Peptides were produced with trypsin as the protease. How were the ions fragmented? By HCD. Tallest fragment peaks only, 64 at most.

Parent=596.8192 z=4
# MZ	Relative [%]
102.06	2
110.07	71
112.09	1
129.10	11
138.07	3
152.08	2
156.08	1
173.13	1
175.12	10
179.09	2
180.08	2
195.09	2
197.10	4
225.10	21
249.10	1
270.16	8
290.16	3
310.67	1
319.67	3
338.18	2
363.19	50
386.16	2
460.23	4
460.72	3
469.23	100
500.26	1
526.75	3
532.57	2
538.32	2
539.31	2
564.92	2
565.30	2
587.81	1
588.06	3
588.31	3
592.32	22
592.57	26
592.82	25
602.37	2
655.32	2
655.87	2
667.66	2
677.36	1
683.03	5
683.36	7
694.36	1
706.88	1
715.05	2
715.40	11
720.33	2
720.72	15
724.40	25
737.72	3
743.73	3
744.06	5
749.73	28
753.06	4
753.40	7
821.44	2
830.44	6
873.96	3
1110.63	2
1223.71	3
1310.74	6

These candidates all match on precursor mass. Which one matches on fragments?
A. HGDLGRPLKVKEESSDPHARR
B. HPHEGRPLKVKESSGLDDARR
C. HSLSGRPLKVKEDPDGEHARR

Option C, HSLSGRPLKVKEDPDGEHARR. Matches among the b and y ions: 5 for A, 2 for B and 18 for C.

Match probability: 99%
Matched peaks: 102.06 imm(E) | 110.07 imm(H) | 112.09 imm(R-NH3) | 175.12 y1 | 197.10 a2 | 225.10 b2 | 270.16 y4++ | 310.67 b6-H2O++ | 319.67 b6++ | 338.18 b3 | 363.19 y6++ | 460.23 y8-H2O++ | 460.72 y8-NH3++ | 469.23 y8++ | 526.75 y9++ | 538.32 b10++ | 539.31 y4 | 592.32 prec-H2O++++ | 592.57 prec-NH3++++ | 592.82 prec-NH3++++ M+1 | 602.37 b11++ | 655.32 y11++ | 683.03 y18+++ | 683.36 y18+++ M+1 | 715.40 b13-H2O++ | 720.72 y19+++ | 724.40 b13++ | 749.73 y20+++ | 821.44 b15-H2O++ | 830.44 b15++ | 873.96 y15++